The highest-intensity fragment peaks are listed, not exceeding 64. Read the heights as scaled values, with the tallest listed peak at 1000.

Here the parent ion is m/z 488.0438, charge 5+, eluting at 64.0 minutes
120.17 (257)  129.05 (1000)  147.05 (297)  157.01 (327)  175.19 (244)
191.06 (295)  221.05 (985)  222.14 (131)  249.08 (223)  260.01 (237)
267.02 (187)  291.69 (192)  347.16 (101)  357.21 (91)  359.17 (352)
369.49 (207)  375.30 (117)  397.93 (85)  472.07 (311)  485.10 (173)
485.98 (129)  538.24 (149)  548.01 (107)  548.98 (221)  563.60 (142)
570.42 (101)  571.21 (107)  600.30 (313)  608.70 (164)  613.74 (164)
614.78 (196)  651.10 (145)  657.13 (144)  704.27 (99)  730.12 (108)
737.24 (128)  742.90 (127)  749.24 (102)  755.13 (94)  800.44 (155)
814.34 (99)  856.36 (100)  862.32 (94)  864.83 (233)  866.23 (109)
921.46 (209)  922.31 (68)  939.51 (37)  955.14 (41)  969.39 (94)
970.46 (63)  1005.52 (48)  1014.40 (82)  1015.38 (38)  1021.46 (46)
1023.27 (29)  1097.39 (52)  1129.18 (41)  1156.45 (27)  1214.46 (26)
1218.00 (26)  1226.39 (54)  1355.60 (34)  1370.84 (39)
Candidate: TFAFKIEDEEEKCEHQLALR
Assignment confidence: 99%
Also possible: none close
Modifications: none; Elemental formula: C107H166N28O35S; Matched intensity: 42%; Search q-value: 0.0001; Protein: Nucleoplasmin (XELAEV_18020197mg, A0A974D7D2); Precursor neutral mass: 2435.183 Da; Order taken from the database: T1-F2, A3-K5, C13-E14, A18-L19
Peaks accounted for:
157.01 y1-H2O
175.19 y1
221.05 a2
249.08 b2
359.17 y3
472.07 y4
600.30 y5
613.74 y10++
614.78 y15+++
730.12 y18+++
737.24 y6
742.90 y12++
800.44 y13++
856.36 y14-NH3++ or y14-H2O++
864.83 y14++
921.46 y15++
969.39 y8
970.46 y8 isotope
1097.39 y9
1355.60 y11

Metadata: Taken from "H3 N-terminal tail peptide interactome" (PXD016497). Origin (species): Xenopus laevis. Cleavage enzyme: trypsin. Instrument: Orbitrap Fusion; fragmentation: HCD. Fragment masses are of low resolution, good to about 0.5 m/z.